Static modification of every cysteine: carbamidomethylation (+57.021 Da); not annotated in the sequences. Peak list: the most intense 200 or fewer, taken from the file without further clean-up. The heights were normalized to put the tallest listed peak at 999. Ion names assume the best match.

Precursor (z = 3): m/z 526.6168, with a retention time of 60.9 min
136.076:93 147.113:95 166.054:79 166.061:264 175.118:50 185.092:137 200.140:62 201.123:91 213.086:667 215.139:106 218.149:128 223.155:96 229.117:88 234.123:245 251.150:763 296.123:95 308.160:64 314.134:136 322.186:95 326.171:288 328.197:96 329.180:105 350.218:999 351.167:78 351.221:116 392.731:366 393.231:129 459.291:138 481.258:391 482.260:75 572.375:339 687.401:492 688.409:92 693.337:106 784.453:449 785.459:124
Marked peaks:
ion	m/z
y1	147.113
int. PD-CO	185.092
y2-H2O	200.140
y2-NH3	201.123
int. PD	213.086
y2	218.149
a2	223.155
int. DI	229.117
b2	251.150
int. PDT-H2O	296.123
int. PDT	314.134
int. PDI	326.171
y3-H2O	328.197
y3-NH3	329.180
b3	350.218
b3 M+1	351.221
y7^2+	392.731
y7^2+ M+1	393.231
y4	459.291
b4	481.258
b4 M+1	482.260
y5	572.375
y6	687.401
y6 M+1	688.409
b6	693.337
y7	784.453
y7 M+1	785.459
Best hit: IHVMPDTPDILQAK
Assignment confidence: near certain, 99%
PTMs: none | Formula: C70H116N18O21S | Mass error: +0.2 ppm | Intensity explained: 86% | Backbone bonds with an ion: 10 of 13 | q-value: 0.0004 | From protein: Nebulin (Neb, A0A571BF58) | Measured neutral mass: 1576.829 Da | Stretches of unproven order: I1-H2, P5-D6, L11-Q12

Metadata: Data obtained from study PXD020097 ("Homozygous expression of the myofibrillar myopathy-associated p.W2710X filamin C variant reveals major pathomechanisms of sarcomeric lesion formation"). The analysed material came from Mus musculus. Experimental condition: material: soleus muscle fiber sarcoplasm, laser-microdissected; extract: tryptic digest. The peptides result from digestion with trypsin. Instrument of acquisition: Q Exactive.